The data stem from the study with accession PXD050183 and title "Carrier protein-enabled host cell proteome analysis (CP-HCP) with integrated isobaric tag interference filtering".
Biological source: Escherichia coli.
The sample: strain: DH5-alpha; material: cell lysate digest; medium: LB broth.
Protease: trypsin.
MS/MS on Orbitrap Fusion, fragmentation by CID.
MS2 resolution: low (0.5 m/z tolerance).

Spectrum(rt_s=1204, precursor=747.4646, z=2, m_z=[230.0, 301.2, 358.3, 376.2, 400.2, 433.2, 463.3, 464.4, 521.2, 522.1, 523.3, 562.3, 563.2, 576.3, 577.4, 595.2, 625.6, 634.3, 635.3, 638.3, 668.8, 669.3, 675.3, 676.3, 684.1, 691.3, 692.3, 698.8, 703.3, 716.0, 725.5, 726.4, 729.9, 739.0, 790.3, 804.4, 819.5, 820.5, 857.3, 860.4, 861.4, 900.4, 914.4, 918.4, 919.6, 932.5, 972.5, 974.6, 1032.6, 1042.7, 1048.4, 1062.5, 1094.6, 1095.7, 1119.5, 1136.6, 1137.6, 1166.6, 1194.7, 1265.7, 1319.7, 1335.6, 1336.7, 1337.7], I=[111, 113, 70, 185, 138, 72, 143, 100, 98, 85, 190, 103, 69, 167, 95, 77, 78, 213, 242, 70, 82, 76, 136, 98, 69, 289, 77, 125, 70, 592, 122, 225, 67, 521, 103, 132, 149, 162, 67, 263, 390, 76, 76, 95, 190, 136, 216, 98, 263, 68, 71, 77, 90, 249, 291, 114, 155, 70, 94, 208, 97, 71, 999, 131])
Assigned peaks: y1 (376.2) | y2 (463.3) | y3 (576.3) | y4 (675.3) | y7 (1094.6) | b1 (301.2) | b2 (400.2) | b4 (691.3) | b5 (819.5) | b6 (918.4) | y1-H2O (358.3) | y6-NH3 (914.4) | b6-H2O (900.4) | b4 13C (692.3)
Possible sequences: {"(+229.16)-AVYQQVISK(+229.16)": 0.99}
Modified residues: a TMT 6/10/11-plex tag on the N-terminus and a TMT 6/10/11-plex tag on K9
Molecular formula: C63[13C]8H118N14[15N]2O18
Observed mass: 1492.915 Da
Order not fixed by the main ion series: Y3-Q4